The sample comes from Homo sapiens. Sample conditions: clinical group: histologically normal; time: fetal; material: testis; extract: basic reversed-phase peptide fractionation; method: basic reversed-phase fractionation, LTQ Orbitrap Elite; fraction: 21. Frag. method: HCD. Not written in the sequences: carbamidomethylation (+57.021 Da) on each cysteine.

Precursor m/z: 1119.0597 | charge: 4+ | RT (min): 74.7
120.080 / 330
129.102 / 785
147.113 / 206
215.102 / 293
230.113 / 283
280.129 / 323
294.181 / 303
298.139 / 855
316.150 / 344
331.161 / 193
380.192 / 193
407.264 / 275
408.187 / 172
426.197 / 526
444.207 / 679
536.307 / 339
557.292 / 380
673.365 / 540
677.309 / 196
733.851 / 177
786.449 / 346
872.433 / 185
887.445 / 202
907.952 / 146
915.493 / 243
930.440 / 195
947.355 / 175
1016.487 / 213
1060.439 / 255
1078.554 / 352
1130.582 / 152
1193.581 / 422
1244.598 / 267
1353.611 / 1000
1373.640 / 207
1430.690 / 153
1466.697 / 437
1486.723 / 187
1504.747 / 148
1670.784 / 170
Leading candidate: [+42.0106]-ATTQISKDELDELKEAFAKVDLNSNGFICDYELHELFK
Reliability: 99%
Alternative assignments: -
Modifications: acetylation on the N-terminus
Elemental formula: C199H306N48O67S
Mass error: +8.1 ppm
Share of listed intensity explained: 89%
Protein: Plastin-3 (PLS3, P13797)
Residues: 5-42
Organism: Homo sapiens
Measured neutral mass: 4472.210 Da
Peaks accounted for:
- 147.113: y1 +K
- 294.181: y2 +F
- 407.264: y3 +L
- 536.307: y4 +E
- 673.365: y5 +H
- 786.449: y6 +L
- 915.493: y7 +E
- 1078.554: y8 +Y
- 1193.581: y9 +D
- 1353.611: y10 +C
- 677.309: y10^2
- 1466.697: y11 +I
- 733.851: y11^2
- 1670.784: y13 +GF
- 215.102: b2 +[+42.0106]-AT
- 316.150: b3 +T
- 444.207: b4 +Q
- 557.292: b5 +I
- 887.445: b8 +SKD
- 1016.487: b9 +E
- 1244.598: b11 +LD
- 1373.640: b12 +E
- 1486.723: b13 +L
- 872.433: b15^2 +KE
- 907.952: b16^2 +A
- 1130.582: b20^2
- 129.102: y1-18
- 298.139: b3-18
- 426.197: b4-18
- 230.113: internal TQ
- 331.161: internal TTQ
- 380.192: internal ELH
- 120.080: imm(F)